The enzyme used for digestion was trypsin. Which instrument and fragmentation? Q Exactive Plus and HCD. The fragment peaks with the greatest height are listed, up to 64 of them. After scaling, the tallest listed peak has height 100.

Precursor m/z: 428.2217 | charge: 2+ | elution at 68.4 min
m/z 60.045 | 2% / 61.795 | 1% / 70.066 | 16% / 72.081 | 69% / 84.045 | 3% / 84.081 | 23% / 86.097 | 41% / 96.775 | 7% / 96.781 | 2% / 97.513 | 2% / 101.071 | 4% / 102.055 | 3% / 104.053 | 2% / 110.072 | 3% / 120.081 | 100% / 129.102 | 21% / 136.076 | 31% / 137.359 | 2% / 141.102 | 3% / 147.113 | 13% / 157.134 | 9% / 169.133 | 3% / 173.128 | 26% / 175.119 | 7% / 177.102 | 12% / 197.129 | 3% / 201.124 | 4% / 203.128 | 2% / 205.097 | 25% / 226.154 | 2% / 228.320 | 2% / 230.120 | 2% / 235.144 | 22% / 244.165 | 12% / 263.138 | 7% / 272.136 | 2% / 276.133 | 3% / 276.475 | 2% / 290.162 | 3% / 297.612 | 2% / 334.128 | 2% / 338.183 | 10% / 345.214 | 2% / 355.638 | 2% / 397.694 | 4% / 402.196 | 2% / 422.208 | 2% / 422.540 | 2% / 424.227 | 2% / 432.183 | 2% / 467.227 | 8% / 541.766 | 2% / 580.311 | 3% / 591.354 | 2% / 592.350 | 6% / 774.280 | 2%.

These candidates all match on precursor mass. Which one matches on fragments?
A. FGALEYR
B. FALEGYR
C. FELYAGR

Which one? A, FGALEYR. How many b and y ions match? 6 for A, 2 for B and 2 for C.

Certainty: highly likely
Fragment assignments:
84.045	immonium E-H2O
86.097	immonium L/I
102.055	immonium E
120.081	immonium F
136.076	immonium Y
175.119	y1
177.102	a2
205.097	b2
276.133	b3
338.183	y2
467.227	y3
580.311	y4